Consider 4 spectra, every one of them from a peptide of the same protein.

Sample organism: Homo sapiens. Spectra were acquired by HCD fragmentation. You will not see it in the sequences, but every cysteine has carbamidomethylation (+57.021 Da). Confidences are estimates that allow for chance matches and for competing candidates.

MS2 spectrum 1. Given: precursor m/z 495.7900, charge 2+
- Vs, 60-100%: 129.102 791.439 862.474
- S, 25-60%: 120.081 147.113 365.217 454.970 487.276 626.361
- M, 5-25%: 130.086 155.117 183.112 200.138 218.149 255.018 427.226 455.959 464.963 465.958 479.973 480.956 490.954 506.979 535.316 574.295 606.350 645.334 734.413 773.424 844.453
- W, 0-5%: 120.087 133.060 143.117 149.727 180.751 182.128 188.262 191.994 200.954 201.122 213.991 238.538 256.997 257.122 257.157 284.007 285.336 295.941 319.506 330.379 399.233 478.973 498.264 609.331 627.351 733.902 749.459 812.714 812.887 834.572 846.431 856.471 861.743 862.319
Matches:
1. KAGGAAGLFAK (confidence 99%)
Fragment ions: Imm-F = 120.081, y1-H2O = 129.102, y1-NH3 = 130.086, y1 = 147.113, b2-H2O = 182.128, b2-NH3 = 183.112, b2 = 200.138, y2-NH3 = 201.122, y2 = 218.149, int. AGGA = 257.122, b3 = 257.157, y3 = 365.217, p-NH3^2 = 487.276, y5 = 535.316, y6 = 606.350, b8-NH3 = 609.331, b8 = 626.361, y8 = 734.413, b9 = 773.424, y9 = 791.439, b10 = 844.453, y10 = 862.474

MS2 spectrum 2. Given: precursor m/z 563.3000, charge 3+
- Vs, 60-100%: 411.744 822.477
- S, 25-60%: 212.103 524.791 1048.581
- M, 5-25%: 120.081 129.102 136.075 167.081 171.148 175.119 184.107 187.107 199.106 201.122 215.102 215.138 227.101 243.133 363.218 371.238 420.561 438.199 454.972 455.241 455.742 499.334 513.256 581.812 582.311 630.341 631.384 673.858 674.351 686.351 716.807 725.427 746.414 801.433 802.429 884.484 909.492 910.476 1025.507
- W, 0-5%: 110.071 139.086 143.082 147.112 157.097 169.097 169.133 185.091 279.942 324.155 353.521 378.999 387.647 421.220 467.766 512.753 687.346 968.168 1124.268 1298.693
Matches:
1. LEVSPNPEPPEKPVR (confidence 90%)
Fragment ions: int. SP-CO = 157.097, int. SP-H2O = 167.081, int. VS-H2O = 169.097, y1 = 175.119, int. PN-CO = 184.107, int. SP = 185.091, int. VS = 187.107, int. PE-CO = 199.106, int. PN = 212.103, a2 = 215.138, int. PE = 227.101, b2 = 243.133, int. PEP = 324.155, y6^2 = 363.218, y3 = 371.238, y7^2 = 411.744, int. PNPE = 438.199, y4 = 499.334, y9^2 = 524.791, y10^2 = 581.812, y11^2 = 630.341, y12^2 = 673.858, y6 = 725.427, y7 = 822.477, y9 = 1048.581

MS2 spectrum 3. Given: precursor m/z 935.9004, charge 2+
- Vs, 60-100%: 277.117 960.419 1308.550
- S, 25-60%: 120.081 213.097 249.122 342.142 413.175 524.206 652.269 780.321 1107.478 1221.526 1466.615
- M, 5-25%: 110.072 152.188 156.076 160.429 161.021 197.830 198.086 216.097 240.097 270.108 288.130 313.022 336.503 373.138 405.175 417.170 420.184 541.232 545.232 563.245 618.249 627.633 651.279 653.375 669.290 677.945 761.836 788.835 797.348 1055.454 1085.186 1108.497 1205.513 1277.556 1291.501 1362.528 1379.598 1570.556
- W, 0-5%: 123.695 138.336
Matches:
1. FEQSASNFYQQQAEGH (confidence 99%)
Fragment ions: Imm-H = 110.072, Imm-F = 120.081, y1 = 156.076, int. QS-H2O = 198.086, y2 = 213.097, int. QS = 216.097, a2 = 249.122, b2 = 277.117, y3 = 342.142, b3 = 405.175, y4 = 413.175, int. YQQ = 420.184, y5-NH3 = 524.206, y5 = 541.232, b5-H2O = 545.232, b5 = 563.245, y6-H2O = 651.279, y6-NH3 = 652.269, y6 = 669.290, y7-NH3 = 780.321, y14-H2O^2 = 788.835, y7 = 797.348, y8 = 960.419, y9 = 1107.478, y10 = 1221.526, y11 = 1308.550, y12 = 1379.598, y13 = 1466.615

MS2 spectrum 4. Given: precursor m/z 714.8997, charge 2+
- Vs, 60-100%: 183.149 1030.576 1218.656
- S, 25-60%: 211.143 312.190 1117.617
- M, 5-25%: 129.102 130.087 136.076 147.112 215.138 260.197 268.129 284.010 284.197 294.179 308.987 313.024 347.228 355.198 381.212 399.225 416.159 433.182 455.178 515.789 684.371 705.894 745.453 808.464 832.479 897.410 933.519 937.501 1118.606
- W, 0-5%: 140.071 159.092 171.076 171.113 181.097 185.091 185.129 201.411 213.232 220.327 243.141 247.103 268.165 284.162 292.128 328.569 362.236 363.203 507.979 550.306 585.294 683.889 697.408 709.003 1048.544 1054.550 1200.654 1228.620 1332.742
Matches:
1. PLTSPTSPSTLSLK (confidence 99%)
Fragment ions: y1-H2O = 129.102, y1-NH3 = 130.087, y1 = 147.112, a2 = 183.149, int. SP = 185.091, b2 = 211.143, int. LT = 215.138, y2 = 260.197, a3 = 284.197, b3-H2O = 294.179, b3 = 312.190, y3 = 347.228, b4-H2O = 381.212, b4 = 399.225, y10^2 = 515.789, y11-H2O^2 = 550.306, p-H2O^2 = 705.894, y7 = 745.453, y8 = 832.479, y9 = 933.519, y10 = 1030.576, y11 = 1117.617, y12-H2O = 1200.654, y12 = 1218.656

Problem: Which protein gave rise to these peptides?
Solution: Bridging integrator 2 (BIN2, Q9UBW5).

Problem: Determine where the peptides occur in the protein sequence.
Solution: KAGGAAGLFAK (5-15), FEQSASNFYQQQAEGH (43-58), PLTSPTSPSTLSLK (274-287), LEVSPNPEPPEKPVR (463-477).

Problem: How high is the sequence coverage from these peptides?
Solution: 56 of 565 amino acid residues (10%).